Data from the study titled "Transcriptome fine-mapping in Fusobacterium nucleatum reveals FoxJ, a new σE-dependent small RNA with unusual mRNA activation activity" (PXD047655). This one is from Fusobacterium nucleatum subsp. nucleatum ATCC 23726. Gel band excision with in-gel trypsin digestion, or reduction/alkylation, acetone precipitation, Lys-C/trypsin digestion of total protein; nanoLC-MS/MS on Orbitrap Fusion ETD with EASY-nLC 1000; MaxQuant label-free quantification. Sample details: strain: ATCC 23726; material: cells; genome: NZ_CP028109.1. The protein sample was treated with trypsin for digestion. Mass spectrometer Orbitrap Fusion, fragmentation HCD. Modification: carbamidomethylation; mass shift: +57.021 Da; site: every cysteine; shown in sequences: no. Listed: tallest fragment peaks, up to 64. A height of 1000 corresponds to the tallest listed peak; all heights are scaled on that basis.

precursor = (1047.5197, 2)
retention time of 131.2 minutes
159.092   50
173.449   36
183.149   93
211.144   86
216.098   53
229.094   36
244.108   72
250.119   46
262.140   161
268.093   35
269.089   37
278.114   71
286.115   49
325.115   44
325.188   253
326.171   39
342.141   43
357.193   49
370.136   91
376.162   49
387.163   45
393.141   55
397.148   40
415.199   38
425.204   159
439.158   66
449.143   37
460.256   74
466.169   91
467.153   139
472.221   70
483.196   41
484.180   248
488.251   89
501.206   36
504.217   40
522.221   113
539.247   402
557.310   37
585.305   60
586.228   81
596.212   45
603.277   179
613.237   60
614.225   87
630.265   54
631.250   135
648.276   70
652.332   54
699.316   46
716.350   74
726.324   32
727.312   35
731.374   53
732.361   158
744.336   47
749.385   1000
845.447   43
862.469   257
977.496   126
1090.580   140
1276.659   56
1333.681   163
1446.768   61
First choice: SGAGNNFLGWLDLPINYDK
Estimated confidence: secure, 99%
Elemental formula: C96H140N24O29
Explained intensity: 80%
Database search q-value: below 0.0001
Species: Fusobacterium nucleatum
Stretches of unproven order: S1-A3, G4-N5, D18-K19
Matched peaks: {"262.140": "y(2) +DK", "425.204": "y(3) +Y", "539.247": "y(4) +N", "652.332": "y(5) +I", "749.385": "y(6) +P", "862.469": "y(7) +L", "977.496": "y(8) +D", "1090.580": "y(9) +L", "1276.659": "y(10) +W", "1333.681": "y(11) +G", "1446.768": "y(12) +L", "216.098": "b(3) +SGA", "387.163": "b(5) +GN", "501.206": "b(6) +N", "648.276": "b(7) +F", "522.221": "y(4)-NH3", "731.374": "y(6)-H2O", "732.361": "y(6)-NH3", "845.447": "y(7)-NH3", "370.136": "b(5)-NH3", "483.196": "b(6)-H2O", "484.180": "b(6)-NH3", "630.265": "b(7)-H2O", "631.250": "b(7)-NH3", "744.336": "b(8)-NH3", "183.149": "LP-CO internal", "211.144": "LP internal", "229.094": "NN internal", "244.108": "GW internal", "250.119": "NY-CO internal", "278.114": "NY internal", "286.115": "GNN internal", "325.188": "PIN internal", "326.171": "DLP internal", "357.193": "LGW internal", "376.162": "NNF internal", "393.141": "NYD internal", "415.199": "WLD internal", "472.221": "GWLD internal", "488.251": "PINY internal", "603.277": "PINYD internal", "159.092": "immonium W"}